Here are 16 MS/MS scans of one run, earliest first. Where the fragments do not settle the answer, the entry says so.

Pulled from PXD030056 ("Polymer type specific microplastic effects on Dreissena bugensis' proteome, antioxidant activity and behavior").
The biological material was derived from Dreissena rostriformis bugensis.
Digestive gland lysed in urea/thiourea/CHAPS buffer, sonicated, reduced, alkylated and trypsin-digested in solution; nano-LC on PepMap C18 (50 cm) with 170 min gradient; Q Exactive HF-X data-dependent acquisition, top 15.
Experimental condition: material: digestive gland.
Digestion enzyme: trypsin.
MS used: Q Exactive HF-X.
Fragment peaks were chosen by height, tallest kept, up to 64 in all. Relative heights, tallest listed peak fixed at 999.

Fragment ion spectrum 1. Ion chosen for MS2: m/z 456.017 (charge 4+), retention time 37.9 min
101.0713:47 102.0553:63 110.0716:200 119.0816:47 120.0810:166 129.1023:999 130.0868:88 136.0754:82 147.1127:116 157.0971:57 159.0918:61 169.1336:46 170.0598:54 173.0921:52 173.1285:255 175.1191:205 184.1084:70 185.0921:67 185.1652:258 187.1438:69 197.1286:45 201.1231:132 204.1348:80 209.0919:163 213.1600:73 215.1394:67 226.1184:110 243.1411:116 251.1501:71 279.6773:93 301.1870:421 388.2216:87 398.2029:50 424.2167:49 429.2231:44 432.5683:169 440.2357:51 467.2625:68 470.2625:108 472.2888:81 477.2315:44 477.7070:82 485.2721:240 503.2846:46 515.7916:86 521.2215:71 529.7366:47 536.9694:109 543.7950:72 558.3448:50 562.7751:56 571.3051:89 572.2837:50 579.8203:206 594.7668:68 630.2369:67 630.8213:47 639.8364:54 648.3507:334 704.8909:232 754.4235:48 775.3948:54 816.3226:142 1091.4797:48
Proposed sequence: no confident match
Measured neutral mass: 1820.039 Da

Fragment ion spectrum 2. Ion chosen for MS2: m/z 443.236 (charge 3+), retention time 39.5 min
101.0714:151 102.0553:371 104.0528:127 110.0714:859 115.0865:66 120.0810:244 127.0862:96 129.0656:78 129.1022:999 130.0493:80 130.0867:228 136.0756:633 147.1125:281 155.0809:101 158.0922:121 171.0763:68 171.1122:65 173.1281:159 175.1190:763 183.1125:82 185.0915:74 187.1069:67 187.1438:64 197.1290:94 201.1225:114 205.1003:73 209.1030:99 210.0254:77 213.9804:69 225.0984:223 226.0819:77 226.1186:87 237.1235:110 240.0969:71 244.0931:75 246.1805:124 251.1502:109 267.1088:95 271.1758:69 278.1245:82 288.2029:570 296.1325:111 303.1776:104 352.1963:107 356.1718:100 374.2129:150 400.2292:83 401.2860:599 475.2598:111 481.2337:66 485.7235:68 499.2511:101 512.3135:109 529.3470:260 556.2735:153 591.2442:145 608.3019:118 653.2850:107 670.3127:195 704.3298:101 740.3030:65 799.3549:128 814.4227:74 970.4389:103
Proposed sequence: KGPSEGNEQLLR - confident, 99%
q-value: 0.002 | Source protein: Selenoprotein O (DPMN_127865, A0A9D4GYD4) | Measured neutral mass: 1326.686 Da
Assigned peaks: 175.1190 -> y1+, 288.2029 -> y2+, 401.2860 -> y3+, 529.3470 -> y4+, 499.2511 -> b5+, 556.2735 -> b6+, 670.3127 -> b7+, 799.3549 -> b8+, 158.0922 -> y1-NH3+, 271.1758 -> y2-NH3+, 512.3135 -> y4-NH3+, 352.1963 -> b4-H2O+, 481.2337 -> b5-H2O+, 653.2850 -> b7-NH3+, 101.0714 -> immonium Q, 102.0553 -> immonium E

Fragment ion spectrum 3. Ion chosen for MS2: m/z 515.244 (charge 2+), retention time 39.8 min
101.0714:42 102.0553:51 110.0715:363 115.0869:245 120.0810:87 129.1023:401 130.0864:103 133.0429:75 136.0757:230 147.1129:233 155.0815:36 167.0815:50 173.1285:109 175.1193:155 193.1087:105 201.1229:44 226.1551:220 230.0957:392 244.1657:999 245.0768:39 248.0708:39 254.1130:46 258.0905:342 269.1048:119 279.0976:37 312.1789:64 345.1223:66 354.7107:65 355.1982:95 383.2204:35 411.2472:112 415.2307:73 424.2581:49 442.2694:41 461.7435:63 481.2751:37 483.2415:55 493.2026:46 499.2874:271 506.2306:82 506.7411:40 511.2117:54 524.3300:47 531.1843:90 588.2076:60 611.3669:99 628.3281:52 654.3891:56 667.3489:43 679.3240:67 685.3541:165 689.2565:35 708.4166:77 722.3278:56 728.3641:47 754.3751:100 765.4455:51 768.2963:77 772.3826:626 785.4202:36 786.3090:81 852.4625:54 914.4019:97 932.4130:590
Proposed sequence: no reliable match
Measured neutral mass: 1028.473 Da

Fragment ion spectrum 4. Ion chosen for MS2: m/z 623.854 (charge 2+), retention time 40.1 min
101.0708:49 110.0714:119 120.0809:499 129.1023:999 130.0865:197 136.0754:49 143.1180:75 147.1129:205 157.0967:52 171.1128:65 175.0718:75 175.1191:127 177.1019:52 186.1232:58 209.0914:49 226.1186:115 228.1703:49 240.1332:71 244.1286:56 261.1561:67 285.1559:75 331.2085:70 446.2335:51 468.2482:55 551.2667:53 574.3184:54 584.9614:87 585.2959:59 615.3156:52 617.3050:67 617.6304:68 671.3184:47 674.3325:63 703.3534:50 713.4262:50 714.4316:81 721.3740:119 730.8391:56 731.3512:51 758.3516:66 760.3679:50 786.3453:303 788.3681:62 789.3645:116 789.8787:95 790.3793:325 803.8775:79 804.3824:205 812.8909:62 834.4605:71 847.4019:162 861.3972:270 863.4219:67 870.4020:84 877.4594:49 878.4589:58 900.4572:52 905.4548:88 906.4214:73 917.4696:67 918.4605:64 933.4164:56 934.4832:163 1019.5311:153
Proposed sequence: VKNALGLTSSEK - fairly confident, 90%
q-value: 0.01 | Source protein: Rootletin-like coiled-coil domain-containing protein (DPMN_119769, A0A9D4GJU7) | Measured neutral mass: 1245.693 Da
Assigned peaks: 147.1129 -> y1+, 551.2667 -> y5+, 721.3740 -> y7+, 834.4605 -> y8+, 1019.5311 -> y10+, 574.3184 -> y11++, 228.1703 -> b2+, 129.1023 -> y1-H2O+, 130.0865 -> y1-NH3+

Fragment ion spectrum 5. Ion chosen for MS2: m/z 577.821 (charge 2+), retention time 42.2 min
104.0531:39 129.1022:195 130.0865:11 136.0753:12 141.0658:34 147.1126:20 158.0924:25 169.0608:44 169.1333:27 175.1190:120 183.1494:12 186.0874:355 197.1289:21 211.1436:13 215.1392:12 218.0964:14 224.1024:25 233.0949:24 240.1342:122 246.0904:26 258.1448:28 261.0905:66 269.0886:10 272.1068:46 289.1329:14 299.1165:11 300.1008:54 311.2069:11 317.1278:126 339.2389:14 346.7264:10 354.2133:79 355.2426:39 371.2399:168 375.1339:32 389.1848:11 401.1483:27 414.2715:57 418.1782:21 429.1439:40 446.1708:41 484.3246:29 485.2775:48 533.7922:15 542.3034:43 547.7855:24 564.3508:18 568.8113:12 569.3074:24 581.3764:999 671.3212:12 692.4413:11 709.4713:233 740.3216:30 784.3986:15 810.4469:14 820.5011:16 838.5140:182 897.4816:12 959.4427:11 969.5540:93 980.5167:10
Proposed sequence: QGTRLNNPVR - tentative, 40%; something else - tentative, 60%
Measured neutral mass: 1153.627 Da
Assigned peaks: 175.1190 -> y1+, 371.2399 -> y3+, 485.2775 -> y4+, 969.5540 -> y8+, 186.0874 -> b2+, 784.3986 -> b7+, 980.5167 -> b9+, 354.2133 -> y3-NH3+, 169.0608 -> b2-NH3+, 158.0924 -> a2+, 568.8113 -> p-H2O++, 569.3074 -> p-NH3++

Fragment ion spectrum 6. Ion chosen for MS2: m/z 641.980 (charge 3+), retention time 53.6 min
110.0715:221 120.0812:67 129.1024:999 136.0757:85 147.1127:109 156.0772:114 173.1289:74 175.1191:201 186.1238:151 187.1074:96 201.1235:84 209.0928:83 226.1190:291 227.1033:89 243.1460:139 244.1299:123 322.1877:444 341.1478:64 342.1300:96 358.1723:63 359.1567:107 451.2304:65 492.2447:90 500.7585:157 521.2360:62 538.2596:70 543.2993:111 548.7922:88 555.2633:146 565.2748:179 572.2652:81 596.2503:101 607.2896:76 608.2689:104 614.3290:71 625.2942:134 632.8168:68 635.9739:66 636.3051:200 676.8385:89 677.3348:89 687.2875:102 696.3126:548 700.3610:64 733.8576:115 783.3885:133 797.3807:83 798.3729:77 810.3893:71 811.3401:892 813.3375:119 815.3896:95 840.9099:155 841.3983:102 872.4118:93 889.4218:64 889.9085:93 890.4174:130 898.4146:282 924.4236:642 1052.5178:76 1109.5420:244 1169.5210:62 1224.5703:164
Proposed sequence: unassigned
Measured neutral mass: 1922.918 Da

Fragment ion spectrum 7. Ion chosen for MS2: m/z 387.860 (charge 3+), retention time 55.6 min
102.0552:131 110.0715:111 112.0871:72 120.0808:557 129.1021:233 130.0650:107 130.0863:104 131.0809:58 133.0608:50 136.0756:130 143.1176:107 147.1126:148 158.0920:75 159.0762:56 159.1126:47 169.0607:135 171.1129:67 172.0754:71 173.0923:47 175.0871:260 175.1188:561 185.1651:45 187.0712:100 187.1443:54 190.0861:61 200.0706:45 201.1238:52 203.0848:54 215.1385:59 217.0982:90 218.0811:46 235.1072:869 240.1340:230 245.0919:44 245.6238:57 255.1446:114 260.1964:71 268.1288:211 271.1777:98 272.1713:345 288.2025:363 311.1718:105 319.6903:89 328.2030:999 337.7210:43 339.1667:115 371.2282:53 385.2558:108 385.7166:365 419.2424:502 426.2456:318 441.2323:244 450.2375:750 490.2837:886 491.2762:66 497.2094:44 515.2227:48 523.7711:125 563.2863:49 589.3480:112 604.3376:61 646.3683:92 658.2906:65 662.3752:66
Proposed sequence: DFEDNRIPR - confident, 99%
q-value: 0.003 | Measured neutral mass: 1160.558 Da
Assigned peaks: 175.1188 -> y1+, 272.1713 -> y2+, 385.2558 -> y3+, 328.2030 -> y5++, 385.7166 -> y6++, 450.2375 -> y7++, 523.7711 -> y8++, 158.0920 -> y1-NH3+, 255.1446 -> y2-NH3+, 319.6903 -> y5-NH3++, 441.2323 -> y7-H2O++, 245.0919 -> b2-H2O+, 235.1072 -> a2+, 515.2227 -> internal EDNR, 102.0552 -> immonium E, 112.0871 -> immonium R-NH3, 120.0808 -> immonium F

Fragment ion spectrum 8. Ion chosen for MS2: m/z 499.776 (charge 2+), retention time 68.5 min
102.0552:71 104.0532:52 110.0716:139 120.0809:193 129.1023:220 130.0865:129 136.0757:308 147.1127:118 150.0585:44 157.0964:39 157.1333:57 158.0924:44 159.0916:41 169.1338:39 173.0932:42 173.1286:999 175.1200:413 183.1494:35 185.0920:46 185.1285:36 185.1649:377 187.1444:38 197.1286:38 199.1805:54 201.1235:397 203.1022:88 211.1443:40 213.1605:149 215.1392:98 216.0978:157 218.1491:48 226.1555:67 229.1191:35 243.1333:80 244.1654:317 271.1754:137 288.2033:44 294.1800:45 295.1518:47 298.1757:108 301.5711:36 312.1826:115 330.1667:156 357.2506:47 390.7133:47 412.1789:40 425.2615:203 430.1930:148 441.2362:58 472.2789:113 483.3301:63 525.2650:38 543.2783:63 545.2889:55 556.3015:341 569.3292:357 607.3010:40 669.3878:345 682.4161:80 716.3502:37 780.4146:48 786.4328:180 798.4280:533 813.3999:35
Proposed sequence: SLELMIHR - fairly confident, 95%
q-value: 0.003 | Source protein: Acyl-CoA dehydrogenase (DPMN_187919, A0A9D4DPW6) | Measured neutral mass: 997.537 Da
Assigned peaks: 175.1200 -> y1+, 312.1826 -> y2+, 425.2615 -> y3+, 556.3015 -> y4+, 669.3878 -> y5+, 798.4280 -> y6+, 201.1235 -> b2+, 330.1667 -> b3+, 158.0924 -> y1-NH3+, 295.1518 -> y2-NH3+, 780.4146 -> y6-H2O+, 390.7133 -> y6-H2O++, 173.1286 -> a2+, 215.1392 -> internal LE-CO, 243.1333 -> internal LE, 102.0552 -> immonium E, 104.0532 -> immonium M, 110.0716 -> immonium H

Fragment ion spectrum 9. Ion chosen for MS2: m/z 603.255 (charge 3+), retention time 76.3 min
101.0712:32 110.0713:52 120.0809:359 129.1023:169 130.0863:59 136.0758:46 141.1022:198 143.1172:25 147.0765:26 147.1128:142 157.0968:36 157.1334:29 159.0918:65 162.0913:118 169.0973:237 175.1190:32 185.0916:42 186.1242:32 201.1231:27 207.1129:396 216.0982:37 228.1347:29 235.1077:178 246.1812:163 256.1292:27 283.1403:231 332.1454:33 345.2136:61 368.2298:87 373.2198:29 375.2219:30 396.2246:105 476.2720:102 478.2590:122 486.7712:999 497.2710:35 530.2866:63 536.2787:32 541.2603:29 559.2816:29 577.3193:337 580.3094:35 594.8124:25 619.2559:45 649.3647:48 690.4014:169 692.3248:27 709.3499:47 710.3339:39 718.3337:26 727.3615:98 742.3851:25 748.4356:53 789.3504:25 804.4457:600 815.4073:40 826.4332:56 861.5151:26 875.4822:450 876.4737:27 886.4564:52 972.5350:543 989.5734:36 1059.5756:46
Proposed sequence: none found
Measured neutral mass: 1806.743 Da

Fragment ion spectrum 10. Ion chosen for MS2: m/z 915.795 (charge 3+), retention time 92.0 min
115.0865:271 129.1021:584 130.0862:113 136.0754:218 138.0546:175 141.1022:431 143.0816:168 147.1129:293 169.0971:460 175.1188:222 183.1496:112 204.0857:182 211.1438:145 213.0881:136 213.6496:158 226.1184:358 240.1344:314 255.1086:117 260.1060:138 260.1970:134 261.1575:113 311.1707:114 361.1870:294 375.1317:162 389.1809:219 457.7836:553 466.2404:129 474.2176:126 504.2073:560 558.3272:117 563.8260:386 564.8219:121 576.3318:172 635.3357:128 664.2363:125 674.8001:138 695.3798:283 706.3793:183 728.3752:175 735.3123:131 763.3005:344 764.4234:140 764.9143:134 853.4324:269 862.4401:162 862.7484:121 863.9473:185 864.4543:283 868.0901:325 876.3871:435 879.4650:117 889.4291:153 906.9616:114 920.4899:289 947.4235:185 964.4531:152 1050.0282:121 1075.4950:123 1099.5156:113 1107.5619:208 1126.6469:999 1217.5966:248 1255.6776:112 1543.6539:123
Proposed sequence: unidentified
Measured neutral mass: 2744.363 Da

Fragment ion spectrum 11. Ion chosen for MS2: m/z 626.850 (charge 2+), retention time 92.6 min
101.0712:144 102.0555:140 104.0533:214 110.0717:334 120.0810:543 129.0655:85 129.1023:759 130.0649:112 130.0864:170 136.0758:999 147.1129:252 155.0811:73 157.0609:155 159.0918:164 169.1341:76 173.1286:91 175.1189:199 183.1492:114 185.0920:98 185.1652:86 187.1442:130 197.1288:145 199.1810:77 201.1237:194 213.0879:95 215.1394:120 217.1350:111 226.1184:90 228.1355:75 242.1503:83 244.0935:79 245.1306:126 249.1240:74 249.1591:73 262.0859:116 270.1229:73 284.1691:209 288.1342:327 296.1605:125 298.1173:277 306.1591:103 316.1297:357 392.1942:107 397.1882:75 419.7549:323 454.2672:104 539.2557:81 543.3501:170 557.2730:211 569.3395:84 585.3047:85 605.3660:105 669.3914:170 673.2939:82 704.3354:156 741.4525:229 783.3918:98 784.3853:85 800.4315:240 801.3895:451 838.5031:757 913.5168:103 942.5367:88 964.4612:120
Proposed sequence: no confident match
Measured neutral mass: 1251.685 Da

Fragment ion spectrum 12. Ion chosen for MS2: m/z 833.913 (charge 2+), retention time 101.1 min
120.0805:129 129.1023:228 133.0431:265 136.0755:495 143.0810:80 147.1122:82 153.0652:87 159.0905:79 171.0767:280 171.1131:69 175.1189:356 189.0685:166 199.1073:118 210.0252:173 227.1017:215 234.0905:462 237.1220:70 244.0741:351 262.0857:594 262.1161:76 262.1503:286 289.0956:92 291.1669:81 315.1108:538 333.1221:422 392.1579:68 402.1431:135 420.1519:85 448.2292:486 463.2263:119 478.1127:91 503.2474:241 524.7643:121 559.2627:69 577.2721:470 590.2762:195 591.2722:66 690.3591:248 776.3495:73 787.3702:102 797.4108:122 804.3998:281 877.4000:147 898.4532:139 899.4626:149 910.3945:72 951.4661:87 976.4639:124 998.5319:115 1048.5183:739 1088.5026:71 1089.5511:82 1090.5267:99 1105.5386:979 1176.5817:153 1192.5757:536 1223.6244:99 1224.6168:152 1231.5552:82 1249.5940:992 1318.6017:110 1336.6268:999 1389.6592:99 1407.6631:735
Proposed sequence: YGGGGVSLVTWSPDGSK - fairly confident, 90%
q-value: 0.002 | Source protein: Aladin seven-bladed propeller domain-containing protein (DPMN_057688, A0A9D4C0M4) | Measured neutral mass: 1665.811 Da
Assigned peaks: 147.1122 -> y1+, 291.1669 -> y3+, 503.2474 -> y5+, 590.2762 -> y6+, 776.3495 -> y7+, 877.4000 -> y8+, 976.4639 -> y9+, 1089.5511 -> y10+, 1176.5817 -> y11+, 392.1579 -> b5+, 129.1023 -> y1-H2O+, 136.0755 -> immonium Y, 159.0905 -> immonium W
Likely interfering peptide: C(cam)TASGSGPFNIEWSR, 2+, precursor 834.87. Ions: 175.1189 -> y1+, 262.0857 -> b2+, 262.1503 -> y2+, 333.1221 -> b3+, 420.1519 -> b4+, 448.2292 -> y3+, 577.2721 -> y4+, 804.3998 -> y6+, 951.4661 -> y7+, 1048.5183 -> y8+, 1105.5386 -> y9+, 1192.5757 -> y10+, 1249.5940 -> y11+, 1336.6268 -> y12+, 1407.6631 -> y13+

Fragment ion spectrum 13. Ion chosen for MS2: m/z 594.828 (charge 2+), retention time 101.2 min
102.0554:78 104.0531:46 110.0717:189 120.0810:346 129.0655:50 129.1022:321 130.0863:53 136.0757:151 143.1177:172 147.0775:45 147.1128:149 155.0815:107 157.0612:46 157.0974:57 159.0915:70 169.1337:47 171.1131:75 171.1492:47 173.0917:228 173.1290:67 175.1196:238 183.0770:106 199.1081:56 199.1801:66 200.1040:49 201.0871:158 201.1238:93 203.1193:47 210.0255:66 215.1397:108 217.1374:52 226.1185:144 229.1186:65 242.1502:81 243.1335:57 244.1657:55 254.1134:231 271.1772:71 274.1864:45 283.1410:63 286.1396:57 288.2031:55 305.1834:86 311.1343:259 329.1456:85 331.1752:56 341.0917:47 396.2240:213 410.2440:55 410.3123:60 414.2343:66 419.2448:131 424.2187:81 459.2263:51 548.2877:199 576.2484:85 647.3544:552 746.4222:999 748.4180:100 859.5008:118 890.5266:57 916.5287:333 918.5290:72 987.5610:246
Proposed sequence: not identified
Measured neutral mass: 1187.641 Da

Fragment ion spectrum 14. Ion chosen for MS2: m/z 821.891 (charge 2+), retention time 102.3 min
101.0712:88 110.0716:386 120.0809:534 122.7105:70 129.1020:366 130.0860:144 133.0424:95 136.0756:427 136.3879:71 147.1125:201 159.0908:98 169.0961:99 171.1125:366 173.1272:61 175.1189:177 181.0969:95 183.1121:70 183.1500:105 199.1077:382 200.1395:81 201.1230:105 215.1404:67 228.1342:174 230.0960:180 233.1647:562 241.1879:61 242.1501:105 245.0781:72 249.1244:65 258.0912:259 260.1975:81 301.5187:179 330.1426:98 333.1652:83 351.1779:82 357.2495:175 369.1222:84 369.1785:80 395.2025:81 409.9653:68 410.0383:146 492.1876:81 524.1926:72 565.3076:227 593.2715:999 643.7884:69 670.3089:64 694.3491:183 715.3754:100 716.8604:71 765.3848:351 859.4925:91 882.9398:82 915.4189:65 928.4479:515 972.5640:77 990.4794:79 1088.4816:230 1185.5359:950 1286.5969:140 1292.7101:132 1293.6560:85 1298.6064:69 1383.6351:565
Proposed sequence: unassigned
Measured neutral mass: 1641.767 Da

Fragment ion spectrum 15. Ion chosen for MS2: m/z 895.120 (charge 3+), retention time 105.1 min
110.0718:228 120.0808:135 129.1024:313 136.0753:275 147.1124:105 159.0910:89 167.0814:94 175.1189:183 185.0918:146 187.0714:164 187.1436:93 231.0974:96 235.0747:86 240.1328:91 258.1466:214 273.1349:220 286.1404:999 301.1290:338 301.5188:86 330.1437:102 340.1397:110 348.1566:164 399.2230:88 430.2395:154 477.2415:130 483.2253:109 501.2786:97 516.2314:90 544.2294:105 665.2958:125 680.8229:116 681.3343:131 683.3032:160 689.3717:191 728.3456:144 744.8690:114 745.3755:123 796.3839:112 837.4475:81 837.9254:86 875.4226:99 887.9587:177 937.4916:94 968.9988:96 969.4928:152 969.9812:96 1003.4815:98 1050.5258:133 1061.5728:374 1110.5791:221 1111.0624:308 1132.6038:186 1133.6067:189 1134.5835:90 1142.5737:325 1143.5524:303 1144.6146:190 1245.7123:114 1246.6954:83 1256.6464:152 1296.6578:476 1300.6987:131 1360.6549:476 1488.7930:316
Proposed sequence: no reliable match
Measured neutral mass: 2682.338 Da

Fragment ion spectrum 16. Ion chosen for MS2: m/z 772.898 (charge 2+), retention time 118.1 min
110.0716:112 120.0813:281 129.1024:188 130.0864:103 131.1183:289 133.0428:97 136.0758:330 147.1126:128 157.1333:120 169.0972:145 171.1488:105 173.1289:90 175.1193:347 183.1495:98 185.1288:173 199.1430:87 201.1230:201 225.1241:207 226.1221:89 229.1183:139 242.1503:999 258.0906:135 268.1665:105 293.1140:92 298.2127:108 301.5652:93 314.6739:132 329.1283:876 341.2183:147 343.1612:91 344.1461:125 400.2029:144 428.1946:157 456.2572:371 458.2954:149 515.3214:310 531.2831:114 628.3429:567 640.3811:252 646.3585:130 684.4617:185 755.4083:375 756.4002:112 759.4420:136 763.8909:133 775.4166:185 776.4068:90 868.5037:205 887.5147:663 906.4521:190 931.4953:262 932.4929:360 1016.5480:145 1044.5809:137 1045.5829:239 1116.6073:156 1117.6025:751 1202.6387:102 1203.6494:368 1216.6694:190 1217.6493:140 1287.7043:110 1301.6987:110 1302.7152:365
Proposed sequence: C(cam)PAVTEPLNFLAGR - fairly confident, 90%
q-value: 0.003 | Source protein: Aldehyde dehydrogenase domain-containing protein (DPMN_107742, A0A9D4QK56) | Measured neutral mass: 1543.781 Da
Assigned peaks: 175.1193 -> y1+, 887.5147 -> y8+, 1016.5480 -> y9+, 1117.6025 -> y10+, 1216.6694 -> y11+, 1287.7043 -> y12+, 258.0906 -> b2+, 329.1283 -> b3+, 428.1946 -> b4+, 133.0428 -> a1+, 400.2029 -> a4+, 763.8909 -> p-H2O++, 268.1665 -> internal PAV, 120.0813 -> immonium F
Likely interfering peptide: IQVSAIGDIMGPTLK, 2+, precursor 771.93. Ions: 147.1126 -> y1+, 242.1503 -> b2+, 341.2183 -> b3+, 458.2954 -> y4+, 515.3214 -> y5+, 646.3585 -> y6+, 759.4420 -> y7+, 931.4953 -> y9+, 1044.5809 -> y10+, 1202.6387 -> y12+